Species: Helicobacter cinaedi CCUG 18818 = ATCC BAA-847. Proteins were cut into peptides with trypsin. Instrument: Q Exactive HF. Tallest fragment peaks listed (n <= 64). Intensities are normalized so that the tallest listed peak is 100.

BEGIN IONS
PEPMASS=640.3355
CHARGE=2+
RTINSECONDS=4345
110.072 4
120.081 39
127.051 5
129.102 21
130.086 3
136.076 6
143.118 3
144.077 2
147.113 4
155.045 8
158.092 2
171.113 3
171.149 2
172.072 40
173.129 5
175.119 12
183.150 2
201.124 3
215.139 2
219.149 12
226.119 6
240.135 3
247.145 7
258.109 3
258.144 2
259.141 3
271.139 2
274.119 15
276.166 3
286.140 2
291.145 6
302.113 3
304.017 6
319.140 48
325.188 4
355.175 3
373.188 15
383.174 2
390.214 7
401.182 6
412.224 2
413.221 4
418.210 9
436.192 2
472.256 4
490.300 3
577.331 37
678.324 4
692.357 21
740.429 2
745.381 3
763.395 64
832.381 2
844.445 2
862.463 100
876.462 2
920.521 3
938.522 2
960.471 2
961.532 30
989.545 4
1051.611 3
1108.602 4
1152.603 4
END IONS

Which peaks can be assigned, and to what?
y1 +R: 175.12
y2 +T: 276.17
y4 +TL: 490.30
y5 +S: 577.33
y6 +D: 692.36
y7 +A: 763.40
y8 +V: 862.46
y9 +V: 961.53
y10 +F: 1108.60
b2 +GN: 172.07
b3 +F: 319.14
b4 +V: 418.21
y1-NH3: 158.09
y2-NH3: 259.14
y7-H2O: 745.38
y8-H2O: 844.45
b2-NH3: 155.05
b3-NH3: 302.11
b4-NH3: 401.18
a2: 144.08
a3: 291.15
a4: 390.21
VA-CO internal: 143.12
VA internal: 171.11
TL internal: 215.14
FV-CO internal: 219.15
FV internal: 247.15
VAD internal: 286.14
imm(F): 120.08

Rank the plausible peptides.
GNFVVADSTLTR (prob. 0.99)

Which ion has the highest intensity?
m/z 862.463 is labelled y8, which refers to the last 8 residues (VADSTLTR), charge 1+.

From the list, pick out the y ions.
y1, y2, y4, y5, y6, y7, y8, y9 and y10.